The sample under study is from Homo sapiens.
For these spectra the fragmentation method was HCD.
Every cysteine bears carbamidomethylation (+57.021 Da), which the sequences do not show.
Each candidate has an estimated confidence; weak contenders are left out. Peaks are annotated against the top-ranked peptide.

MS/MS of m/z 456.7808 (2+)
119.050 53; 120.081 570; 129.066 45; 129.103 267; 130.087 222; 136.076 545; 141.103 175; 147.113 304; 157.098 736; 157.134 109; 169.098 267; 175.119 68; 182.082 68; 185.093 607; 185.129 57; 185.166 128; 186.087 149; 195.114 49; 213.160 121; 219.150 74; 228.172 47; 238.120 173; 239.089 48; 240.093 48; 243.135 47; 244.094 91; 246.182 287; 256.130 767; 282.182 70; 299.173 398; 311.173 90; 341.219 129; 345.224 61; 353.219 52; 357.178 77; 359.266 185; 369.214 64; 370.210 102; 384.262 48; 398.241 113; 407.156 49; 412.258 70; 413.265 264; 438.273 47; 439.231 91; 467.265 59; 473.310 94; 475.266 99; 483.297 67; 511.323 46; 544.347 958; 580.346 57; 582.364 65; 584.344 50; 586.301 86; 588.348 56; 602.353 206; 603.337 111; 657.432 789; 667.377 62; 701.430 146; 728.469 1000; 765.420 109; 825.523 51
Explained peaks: y1 +K (147.113), y2 +V (246.182), y3 +L (359.266), y5 +GQ (544.347), y6 +L (657.432), y7 +A (728.469), y8 +P (825.523), y8++ (413.265), b2 +SP (185.093), b3 +A (256.130), b4 +L (369.214), b7 +GQL (667.377), y1-H2O (129.103), y1-NH3 (130.087), y2-H2O (228.172), b3-H2O (238.120), a2 (157.098), a4 (341.219), int PA-CO (141.103), int AL-CO (157.134), int PA (169.098), int AL (185.129), int LV-CO (185.166), int GQ (186.087), int LV (213.160), int PAL (282.182), int LGQ (299.173), int ALGQ (370.210), int GQLV (398.241), int LGQL (412.258), int PALGQ (467.265), int PALGQL (580.346)
Sequences that fit: {"SPALGQLVK": "almost certain"}
Molecular formula: C41H73N11O12; Intensity explained: 72%; Bond coverage: 7 of 8; Source protein: Engulfment and cell motility protein 3 (ELMO3, Q96BJ8); Protein positions: 200-208; Precursor neutral mass: 911.547 Da; Stretches of unproven order: G5-Q6